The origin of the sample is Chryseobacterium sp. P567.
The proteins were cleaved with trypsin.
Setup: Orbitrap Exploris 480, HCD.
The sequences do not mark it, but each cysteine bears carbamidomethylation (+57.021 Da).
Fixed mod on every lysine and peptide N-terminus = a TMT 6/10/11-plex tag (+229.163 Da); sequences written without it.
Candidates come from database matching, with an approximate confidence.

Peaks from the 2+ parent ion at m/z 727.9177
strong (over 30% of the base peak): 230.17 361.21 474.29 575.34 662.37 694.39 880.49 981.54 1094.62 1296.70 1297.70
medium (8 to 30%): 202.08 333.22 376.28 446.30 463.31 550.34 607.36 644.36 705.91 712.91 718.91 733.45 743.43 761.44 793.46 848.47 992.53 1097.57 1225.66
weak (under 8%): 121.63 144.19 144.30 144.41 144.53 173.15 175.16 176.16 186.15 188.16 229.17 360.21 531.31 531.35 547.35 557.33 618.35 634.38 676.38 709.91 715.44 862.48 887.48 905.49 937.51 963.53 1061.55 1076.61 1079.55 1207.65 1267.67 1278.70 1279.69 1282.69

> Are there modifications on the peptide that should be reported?
No modification to report.

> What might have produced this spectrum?
MITSVSGSSK
Chance of being right: 99%
Competing matches: nothing close

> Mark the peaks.
230.17 tag ion, 333.22 a1, 361.21 b1, 376.28 y1, 446.30 a2, 463.31 y2, 474.29 b2, 547.35 a3, 550.34 y3, 557.33 b3-H2O, 575.34 b3, 607.36 y4, 634.38 a4, 644.36 b4-H2O, 662.37 b4, 676.38 y5-H2O, 694.39 y5, 718.91 prec-H2O^2, 733.45 a5, 743.43 b5-H2O, 761.44 b5, 793.46 y6, 848.47 b6, 862.48 y7-H2O, 880.49 y7, 887.48 b7-H2O, 905.49 b7, 963.53 y8-H2O, 981.54 y8, 992.53 b8, 1061.55 b9-H2O, 1076.61 y9-H2O, 1079.55 b9, 1094.62 y9

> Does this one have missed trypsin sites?
No, none.